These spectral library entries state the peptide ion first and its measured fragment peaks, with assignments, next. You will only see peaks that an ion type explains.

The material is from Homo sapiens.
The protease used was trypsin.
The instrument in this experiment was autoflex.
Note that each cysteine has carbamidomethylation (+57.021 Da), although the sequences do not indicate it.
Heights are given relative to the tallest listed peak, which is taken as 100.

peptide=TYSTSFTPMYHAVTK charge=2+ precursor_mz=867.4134
237.122 21 a2
248.162 16 y2
265.113 8 b2
334.134 6 b3-H2O
418.262 11 y4
435.187 22 b4-H2O
473.741 5 y8^2
522.220 9 b5-H2O
540.229 10 b5
555.322 43 y5
588.786 6 y10-H2O^2
687.289 19 b6
691.839 5 y12^2
692.339 8 y12^2 isotope
699.320 7 int(PMYHAV)
726.857 10 y13-NH3^2
735.356 34 y13^2
770.345 9 b7-H2O
816.875 7 y14^2
858.409 12 prec-H2O^2
946.479 100 y8
1047.526 37 y9
1194.599 7 y10
P(correct): 0.99

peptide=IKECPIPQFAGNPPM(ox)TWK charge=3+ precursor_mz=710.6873
388.189 9 y6^2
531.259 28 b4
615.289 9 int(PQFAGN)
621.318 10 b11^2
678.322 10 y5
695.333 31 y12^2
695.834 38 y12^2 isotope
705.009 21 prec-NH3^3
741.389 36 b6
758.357 10 y6-NH3
775.381 100 y6
838.452 10 b7
889.417 9 y7
890.432 10 b16-H2O^2
946.443 16 y8
966.510 22 b8
1017.484 23 y9
1164.547 16 y10
P(correct): 0.99

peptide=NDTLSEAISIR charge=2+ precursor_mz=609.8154
215.137 4 int(TL)
230.074 9 b2
313.116 8 b3-H2O
331.121 14 b3
375.234 9 y3
488.320 13 y4
543.788 6 y10-H2O^2
559.355 32 y5
600.825 4 prec-H2O^2
688.394 28 y6
731.331 4 b7
775.428 100 y7
888.514 46 y8
971.538 5 y9-H2O
989.564 23 y9
P(correct): 0.99